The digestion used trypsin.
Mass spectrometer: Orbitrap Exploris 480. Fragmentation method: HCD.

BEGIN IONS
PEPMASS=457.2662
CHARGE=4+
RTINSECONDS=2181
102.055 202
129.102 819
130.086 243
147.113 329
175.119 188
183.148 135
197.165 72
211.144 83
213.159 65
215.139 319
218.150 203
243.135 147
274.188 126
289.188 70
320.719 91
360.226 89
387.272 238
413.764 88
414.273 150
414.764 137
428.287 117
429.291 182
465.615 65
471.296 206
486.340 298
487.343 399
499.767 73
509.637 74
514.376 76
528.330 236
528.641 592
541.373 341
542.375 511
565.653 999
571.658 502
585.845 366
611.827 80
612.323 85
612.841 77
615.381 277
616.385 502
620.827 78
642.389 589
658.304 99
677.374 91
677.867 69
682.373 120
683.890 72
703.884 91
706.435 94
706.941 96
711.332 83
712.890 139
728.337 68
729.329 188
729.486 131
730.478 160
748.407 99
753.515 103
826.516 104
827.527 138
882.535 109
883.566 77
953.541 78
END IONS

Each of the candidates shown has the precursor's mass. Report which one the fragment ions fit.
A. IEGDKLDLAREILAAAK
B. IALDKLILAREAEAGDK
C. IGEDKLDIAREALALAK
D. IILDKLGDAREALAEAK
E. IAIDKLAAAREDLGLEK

Option A.

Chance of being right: 99%
Marked peaks: 102.055 Imm-E | 129.102 y1-18 | 130.086 y1-17 | 147.113 y1 | 215.139 a2 | 218.150 y2 | 243.135 b2 | 289.188 y3 | 360.226 y4 | 471.296 y13^3 | 509.637 y14^3 | 528.330 y10^2 | 528.641 y15^3 | 571.658 y16^3 | 585.845 y11^2 | 611.827 b11-18^2 | 612.323 b11-17^2 | 620.827 b11^2 | 642.389 y12^2 | 677.374 b12^2 | 706.435 y13^2 | 706.941 y13^2 isotope
Further peaks fit a co-eluting peptide: KVSILPLEVIVR [z=3] - 175.119 y1 | 274.188 y2 | 387.272 y3 | 428.287 b4 | 486.340 y4 | 541.373 b5 | 615.381 y5